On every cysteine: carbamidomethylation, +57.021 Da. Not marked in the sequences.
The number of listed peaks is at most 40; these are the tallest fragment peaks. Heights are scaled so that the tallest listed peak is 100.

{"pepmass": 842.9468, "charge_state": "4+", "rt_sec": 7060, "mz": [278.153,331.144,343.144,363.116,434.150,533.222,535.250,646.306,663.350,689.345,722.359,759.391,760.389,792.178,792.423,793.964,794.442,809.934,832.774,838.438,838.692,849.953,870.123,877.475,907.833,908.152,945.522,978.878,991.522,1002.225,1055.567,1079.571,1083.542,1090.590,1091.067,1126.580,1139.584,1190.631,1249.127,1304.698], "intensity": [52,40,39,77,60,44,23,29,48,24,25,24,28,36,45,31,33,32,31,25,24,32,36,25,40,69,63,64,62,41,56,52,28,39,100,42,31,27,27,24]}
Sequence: MACAVLLLDKAPTFHHM[Oxidation]QVLVNTVKQEMK 0.90
Formula: C148H246N40O41S4 | Error: +9.0 ppm | Explained intensity: 34% | Source protein: Vitellogenin (NEMVEDRAFT_v1g205229, A7S177) | Protein positions: 632-660 | Species: Nematostella vectensis
Marked peaks: y2+ = 278.153; int CAV = 331.144; b3+ = 363.116; b4+ = 434.150; b5+ = 533.222; y4+ = 535.250; b6+ = 646.306; y5+ = 663.350; b7+ = 759.391; y27++++ = 792.423; precursor-H2O++++ = 838.438; precursor-NH3++++ = 838.692; y18-NH3++ = 1083.542; y21++ = 1249.127

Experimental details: This one is from Nematostella vectensis. Protease for the digest: trypsin. Data were collected with HCD fragmentation on Q Exactive.